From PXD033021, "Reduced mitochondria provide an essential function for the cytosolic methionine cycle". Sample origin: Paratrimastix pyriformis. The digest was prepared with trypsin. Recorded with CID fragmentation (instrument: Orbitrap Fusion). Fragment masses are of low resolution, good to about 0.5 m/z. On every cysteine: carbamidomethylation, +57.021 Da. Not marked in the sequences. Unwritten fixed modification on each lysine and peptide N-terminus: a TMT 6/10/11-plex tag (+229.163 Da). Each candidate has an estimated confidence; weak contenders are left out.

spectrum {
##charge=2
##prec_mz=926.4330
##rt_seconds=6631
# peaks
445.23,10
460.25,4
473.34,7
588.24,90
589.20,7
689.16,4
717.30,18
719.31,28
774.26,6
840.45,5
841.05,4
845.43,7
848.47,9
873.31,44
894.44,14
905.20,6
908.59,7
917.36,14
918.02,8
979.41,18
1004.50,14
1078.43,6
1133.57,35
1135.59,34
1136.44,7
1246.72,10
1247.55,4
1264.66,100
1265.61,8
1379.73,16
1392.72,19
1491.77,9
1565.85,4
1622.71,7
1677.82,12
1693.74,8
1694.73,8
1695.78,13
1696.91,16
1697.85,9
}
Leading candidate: GWDEGVMEMQVGER (prob. 99%)
PTMs: only the fixed ones
Share of listed intensity explained: 81%
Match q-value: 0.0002
Taxon: Paratrimastix pyriformis
Observed mass: 1850.851 Da
Assigned peaks: a2 = 445.23, y4 = 460.25, b2 = 473.34, y5 or b3 = 588.24, b4 = 717.30, y6 = 719.31, a6 = 845.43, y7 = 848.47, b6 = 873.31, prec-18^2 = 917.36, y8 = 979.41, b7 = 1004.50, y9 = 1078.43, b8 = 1133.57, y10 = 1135.59, y10 13C = 1136.44, b9-18 or y11-18 = 1246.72, y11 = 1264.66, y11 13C = 1265.61, y12 = 1379.73, b10 = 1392.72, b11 = 1491.77, y13 = 1565.85, b13 = 1677.82